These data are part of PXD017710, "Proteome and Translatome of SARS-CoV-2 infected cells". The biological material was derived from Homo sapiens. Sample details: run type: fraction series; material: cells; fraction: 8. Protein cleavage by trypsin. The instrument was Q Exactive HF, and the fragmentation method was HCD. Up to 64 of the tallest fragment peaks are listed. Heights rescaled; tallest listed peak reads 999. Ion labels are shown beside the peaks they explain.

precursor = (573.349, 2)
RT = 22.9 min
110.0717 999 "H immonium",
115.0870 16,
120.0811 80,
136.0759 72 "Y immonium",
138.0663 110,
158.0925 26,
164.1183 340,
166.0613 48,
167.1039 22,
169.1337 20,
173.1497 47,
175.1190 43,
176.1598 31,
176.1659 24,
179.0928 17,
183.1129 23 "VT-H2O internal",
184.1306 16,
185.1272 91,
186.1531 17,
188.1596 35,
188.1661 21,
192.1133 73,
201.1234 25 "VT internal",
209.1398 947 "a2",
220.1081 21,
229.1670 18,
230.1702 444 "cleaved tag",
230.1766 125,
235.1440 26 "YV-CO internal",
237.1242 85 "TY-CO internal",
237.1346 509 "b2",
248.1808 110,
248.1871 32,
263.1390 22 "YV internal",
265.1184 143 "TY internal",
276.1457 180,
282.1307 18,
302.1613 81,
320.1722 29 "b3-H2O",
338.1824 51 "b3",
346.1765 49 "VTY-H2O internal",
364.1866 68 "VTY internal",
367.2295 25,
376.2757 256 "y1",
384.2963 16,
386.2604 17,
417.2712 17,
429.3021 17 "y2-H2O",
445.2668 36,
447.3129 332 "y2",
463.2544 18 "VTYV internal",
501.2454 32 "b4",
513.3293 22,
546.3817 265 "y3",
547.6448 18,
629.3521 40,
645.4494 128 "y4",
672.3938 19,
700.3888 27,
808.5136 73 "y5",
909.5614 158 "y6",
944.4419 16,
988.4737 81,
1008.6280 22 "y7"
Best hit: HVTYVVAK[TMT6plex]
Assignment confidence: 99%
Modifications: a TMT 6/10/11-plex tag on K8
Formula: C51[13C]4H89N12[15N]O13
Precursor neutral mass: 1144.683 Da
Residues the ladder does not order: none